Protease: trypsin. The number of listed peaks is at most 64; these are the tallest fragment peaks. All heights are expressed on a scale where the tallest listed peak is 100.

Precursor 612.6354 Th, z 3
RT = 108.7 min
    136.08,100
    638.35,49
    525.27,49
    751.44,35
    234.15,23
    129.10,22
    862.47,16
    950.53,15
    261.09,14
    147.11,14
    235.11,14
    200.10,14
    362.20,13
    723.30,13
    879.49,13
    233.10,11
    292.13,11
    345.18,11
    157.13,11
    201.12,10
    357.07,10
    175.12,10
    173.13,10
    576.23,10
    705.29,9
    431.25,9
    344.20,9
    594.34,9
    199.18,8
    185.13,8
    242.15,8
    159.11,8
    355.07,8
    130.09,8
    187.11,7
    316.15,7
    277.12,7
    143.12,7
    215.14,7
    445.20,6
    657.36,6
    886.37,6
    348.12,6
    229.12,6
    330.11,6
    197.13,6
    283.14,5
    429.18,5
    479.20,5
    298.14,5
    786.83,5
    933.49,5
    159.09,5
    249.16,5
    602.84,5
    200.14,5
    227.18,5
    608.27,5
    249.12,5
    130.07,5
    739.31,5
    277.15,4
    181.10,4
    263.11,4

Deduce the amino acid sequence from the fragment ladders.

The neutral mass is 1834.884 Da for the 3+ precursor at m/z 612.6354.

y ladder, read from the C-terminal end, beginning with water plus a proton (19.018):
y1 147.11: +128.09 = K
y2 234.15: +87.04 = S
y3 362.20: +128.05 = Q
y4 525.27: +163.07 = Y
y5 638.35: +113.08 = L/I
y6 751.44: +113.09 = L/I
y7 879.49: +128.05 = Q
y8 950.53: +71.04 = A
MH+ exceeds the last y ion by 885.36, corresponding to a gap, not read here

b series, N-terminal residue first, counted from a proton (1.007):
b2 261.09: +260.08 = a gap that may be E + M (this step gives no order)
b3 348.12: +87.03 = S
b5 576.23: +228.11 = a gap that may be D + L/I, or E + V, or M + P (this step gives no order)
b6 723.30: +147.07 = F
b7 886.37: +163.07 = Y

That gives <gap 260.08>S<gap 228.11>FYAQLLYQSK; these steps do not settle the rest. L is written for L/I.

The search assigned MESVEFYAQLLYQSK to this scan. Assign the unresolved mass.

The gap of 260.08 is ME, calculated 260.083.
The gap of 228.11 is VE, calculated 228.111.
Peptide mass: 1834.881 Da (calculated).

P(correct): 99%
Peaks accounted for:
y1 147.11
y2 234.15
y3 362.20
y4 525.27
y5 638.35
y6 751.44
y7 879.49
y8 950.53
b2 261.09
b3 348.12
b5 576.23
b6 723.30
b7 886.37
y1-H2O 129.10
y1-NH3 130.09
y3-H2O 344.20
y3-NH3 345.18
y7-NH3 862.47
y7-H2O++ 431.25
b3-H2O 330.11
b4-H2O 429.18
b6-H2O 705.29
a2 233.10
internal SV-CO 159.11
internal SV 187.11
internal LL-CO 199.18
internal AQ 200.10
internal VE-CO 201.12
internal LL 227.18
internal VE 229.12
internal YA 235.11
internal QL 242.15
internal EF-CO 249.12
internal LY-CO 249.16
internal EF 277.12
internal LY 277.15
internal YQ 292.13
internal ESV-H2O 298.14
internal ESV 316.15
imm Y 136.08